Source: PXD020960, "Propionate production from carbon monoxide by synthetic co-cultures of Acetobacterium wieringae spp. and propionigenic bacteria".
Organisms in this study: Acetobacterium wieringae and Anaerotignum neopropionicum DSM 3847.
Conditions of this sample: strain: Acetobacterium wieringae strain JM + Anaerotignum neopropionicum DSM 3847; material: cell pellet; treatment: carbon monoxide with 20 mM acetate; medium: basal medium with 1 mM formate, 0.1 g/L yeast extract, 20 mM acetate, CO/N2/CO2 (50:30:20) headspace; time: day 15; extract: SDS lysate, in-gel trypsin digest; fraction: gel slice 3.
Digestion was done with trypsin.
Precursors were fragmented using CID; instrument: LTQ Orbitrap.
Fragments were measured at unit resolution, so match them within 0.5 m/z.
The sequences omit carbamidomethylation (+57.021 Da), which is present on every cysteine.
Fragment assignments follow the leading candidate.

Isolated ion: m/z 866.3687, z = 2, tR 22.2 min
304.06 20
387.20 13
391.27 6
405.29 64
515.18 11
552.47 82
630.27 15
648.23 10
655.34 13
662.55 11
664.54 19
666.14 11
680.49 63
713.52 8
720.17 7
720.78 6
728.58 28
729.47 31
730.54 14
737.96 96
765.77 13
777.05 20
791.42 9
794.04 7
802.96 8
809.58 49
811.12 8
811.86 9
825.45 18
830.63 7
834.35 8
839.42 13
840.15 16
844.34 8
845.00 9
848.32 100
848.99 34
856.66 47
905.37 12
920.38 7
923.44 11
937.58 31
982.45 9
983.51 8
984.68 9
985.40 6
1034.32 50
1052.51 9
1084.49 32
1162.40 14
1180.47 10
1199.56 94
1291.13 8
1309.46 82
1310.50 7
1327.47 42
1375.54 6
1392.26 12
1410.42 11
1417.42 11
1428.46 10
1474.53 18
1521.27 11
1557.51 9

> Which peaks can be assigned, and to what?
y(2)+ at 304.06 | y(4)+ at 552.47 | y(5)+ at 680.49 | y(6)+ at 809.58 | y(7)+ at 937.58 | y(8)+ at 1084.49 | y(9)+ at 1199.56 | y(10)++ at 664.54 | y(11)+ at 1474.53 | y(11)++ at 737.96 | b(5)+ at 648.23 | b(7)+ at 923.44 | b(8)+ at 1052.51 | b(9)+ at 1180.47 | b(11)+ at 1428.46 | b(12)+ at 1557.51 | y(6)-H2O+ at 791.42 | y(7)-NH3+ at 920.38 | b(4)-H2O+ at 515.18 | b(5)-H2O+ at 630.27 | b(7)-H2O+ at 905.37 | b(9)-H2O+ at 1162.40 | b(3)-H2O+ or y(3)-H2O+ at 387.20 | y(3)+ or b(3)+ at 405.29 | y(10)+ or b(10)+ at 1327.47

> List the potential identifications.
1) EQFQDM(ox)QEQFTER (confidence 99%)

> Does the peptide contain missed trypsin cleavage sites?
The peptide contains none.

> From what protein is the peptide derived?
YtxH domain-containing protein (ACWI_25780, A0A1F2PGU6, Acetobacterium wieringae), residues 62 to 74.

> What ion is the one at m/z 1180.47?
The peak at m/z 1180.47 is assigned to b(9)+, which represents the first 9 residues (EQFQDMQEQ), charge 1+.